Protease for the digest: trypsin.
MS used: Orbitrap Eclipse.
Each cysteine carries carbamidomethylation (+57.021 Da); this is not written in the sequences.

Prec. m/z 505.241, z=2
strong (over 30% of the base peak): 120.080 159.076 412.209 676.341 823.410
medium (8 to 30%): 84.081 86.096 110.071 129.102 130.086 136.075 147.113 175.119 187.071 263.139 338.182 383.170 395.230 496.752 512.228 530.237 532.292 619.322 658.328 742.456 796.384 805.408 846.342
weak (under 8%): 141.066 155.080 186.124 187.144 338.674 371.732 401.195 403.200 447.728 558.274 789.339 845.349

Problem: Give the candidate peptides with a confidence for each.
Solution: DAFGSHTFK, 99%

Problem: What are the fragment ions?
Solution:
  120.08 F immonium
  676.34 y6
  159.08 a2
  823.41 y7
  412.21 y7(2+)
  187.07 b2
  129.10 y1-H2O
  147.11 y1
  84.08 K-NH3 immonium
  805.41 y7-H2O
  619.32 y5
  110.07 H immonium
  658.33 y6-H2O
  383.17 int. GSHT
  130.09 y1-NH3
  395.23 y3
  532.29 y4
  447.73 y8(2+)
  338.67 y6(2+)
  403.20 y7-H2O(2+)
  845.35 b8-H2O

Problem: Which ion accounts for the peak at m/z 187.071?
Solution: That peak, m/z 187.071, is b2: the first 2 residues (DA), charge 1+.

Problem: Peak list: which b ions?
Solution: b2.

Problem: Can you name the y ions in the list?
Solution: y1, y3, y4, y5, y6, y7 and y8.